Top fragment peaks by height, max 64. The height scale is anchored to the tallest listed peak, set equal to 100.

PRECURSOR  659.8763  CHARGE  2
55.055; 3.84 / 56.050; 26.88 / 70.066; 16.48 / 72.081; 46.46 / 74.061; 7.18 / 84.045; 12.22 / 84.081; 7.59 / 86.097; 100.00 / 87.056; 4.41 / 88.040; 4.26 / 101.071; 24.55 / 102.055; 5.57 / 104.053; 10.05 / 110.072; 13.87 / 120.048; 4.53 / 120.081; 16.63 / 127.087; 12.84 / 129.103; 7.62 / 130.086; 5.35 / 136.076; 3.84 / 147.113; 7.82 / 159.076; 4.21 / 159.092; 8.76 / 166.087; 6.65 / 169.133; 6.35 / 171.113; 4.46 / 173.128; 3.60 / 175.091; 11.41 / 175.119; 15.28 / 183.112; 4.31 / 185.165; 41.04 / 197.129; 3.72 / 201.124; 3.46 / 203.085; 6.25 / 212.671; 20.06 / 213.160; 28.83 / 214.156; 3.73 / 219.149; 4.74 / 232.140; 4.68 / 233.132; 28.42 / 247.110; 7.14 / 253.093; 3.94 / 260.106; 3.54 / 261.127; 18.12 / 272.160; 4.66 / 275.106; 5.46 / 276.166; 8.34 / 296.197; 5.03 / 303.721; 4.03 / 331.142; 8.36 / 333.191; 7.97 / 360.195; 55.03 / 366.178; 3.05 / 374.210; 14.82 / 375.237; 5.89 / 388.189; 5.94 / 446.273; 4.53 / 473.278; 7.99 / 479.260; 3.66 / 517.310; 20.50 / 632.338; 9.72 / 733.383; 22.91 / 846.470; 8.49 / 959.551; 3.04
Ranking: {"LVM[Oxidation]LLTDAASIR": "99%"}
Modifications: oxidation on M3; Share of listed intensity explained: 61%; Organism: Fructobacillus tropaeoli; Stretches of unproven order: L1-V2, S10-I11
Peak annotations: imm. V at 72.081; imm. T at 74.061; imm. L/I at 86.097; imm. D at 88.040; imm. M at 104.053; int. AS at 159.076; int. SI-CO at 173.128; y1 at 175.119; int. SI-H2O at 183.112; a2 at 185.165; int. SI at 201.124; b2 at 213.160; int. M[Oxidation]L-CO at 233.132; int. VM[Oxidation] at 247.110; int. M[Oxidation]L at 261.127; int. ASI at 272.160; b3-CH4SO at 296.197; b3 at 360.195; int. M[Oxidation]LL at 374.210; y3 at 375.237; y4 at 446.273; b4 at 473.278; y5 at 517.310; y6 at 632.338; y7 at 733.383; y8 at 846.470; y9 at 959.551

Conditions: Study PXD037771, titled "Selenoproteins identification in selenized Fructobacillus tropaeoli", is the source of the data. Material from Fructobacillus tropaeoli was analysed. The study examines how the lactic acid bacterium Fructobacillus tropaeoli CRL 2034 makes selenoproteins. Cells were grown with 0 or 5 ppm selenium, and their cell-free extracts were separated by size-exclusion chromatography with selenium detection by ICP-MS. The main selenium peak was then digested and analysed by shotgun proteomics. Proteins were digested with trypsin. For these measurements the instrument was Q Exactive HF and fragmentation was done by HCD.